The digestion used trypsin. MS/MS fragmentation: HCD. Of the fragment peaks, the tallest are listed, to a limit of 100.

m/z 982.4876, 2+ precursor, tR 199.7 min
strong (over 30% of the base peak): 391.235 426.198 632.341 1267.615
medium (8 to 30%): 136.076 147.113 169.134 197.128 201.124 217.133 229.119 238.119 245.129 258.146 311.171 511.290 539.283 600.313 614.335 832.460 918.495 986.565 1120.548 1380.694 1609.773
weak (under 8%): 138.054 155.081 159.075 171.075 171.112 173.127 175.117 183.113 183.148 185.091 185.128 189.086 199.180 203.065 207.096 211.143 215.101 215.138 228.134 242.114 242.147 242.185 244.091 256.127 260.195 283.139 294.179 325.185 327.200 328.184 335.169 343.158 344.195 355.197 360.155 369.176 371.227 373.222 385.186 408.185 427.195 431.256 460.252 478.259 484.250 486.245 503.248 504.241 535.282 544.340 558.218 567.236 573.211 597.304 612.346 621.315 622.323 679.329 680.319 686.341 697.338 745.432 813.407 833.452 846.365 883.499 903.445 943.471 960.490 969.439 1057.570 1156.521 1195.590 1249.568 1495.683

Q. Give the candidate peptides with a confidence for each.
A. {"ASPVNDIFC[Carbamidomethyl]QSLPGSPFK": "99%"}

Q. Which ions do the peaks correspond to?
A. 147.113 y1, 155.081 int. PG, 159.075 b2, 169.134 int. PV-CO, 173.127 int. SL-CO, 183.113 int. SL-H2O, 183.148 int. LP-CO, 185.091 int. SP, 197.128 int. PV, 201.124 int. SL, 211.143 int. LP, 217.133 int. PF-CO, 228.134 a3, 229.119 int. DI, 238.119 b3-H2O, 242.114 int. PGS, 245.129 int. PF, 256.127 b3, 294.179 y2, 311.171 int. PVN, 327.200 a4, 343.158 int. NDI, 355.197 b4, 373.222 y3-H2O, 391.235 y3, 426.198 int. PVND, 460.252 y4-H2O, 478.259 y4, 535.282 y5, 539.283 int. PVNDI, 567.236 b6-NH3, 614.335 y6-H2O, 632.341 y6, 679.329 b7-H2O, 680.319 b7-NH3, 745.432 y7, 832.460 y8, 903.445 y16++, 943.471 y9-NH3, 1120.548 y10, 1267.615 y11, 1380.694 y12, 1609.773 y14

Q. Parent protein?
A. Endoplasmic reticulum lectin 1 (ERLEC1, Q96DZ1), residues 253 to 270.

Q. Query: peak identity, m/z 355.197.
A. The ion observed at m/z 355.197 is b4. It represents the first 4 residues (ASPV), charge 1+.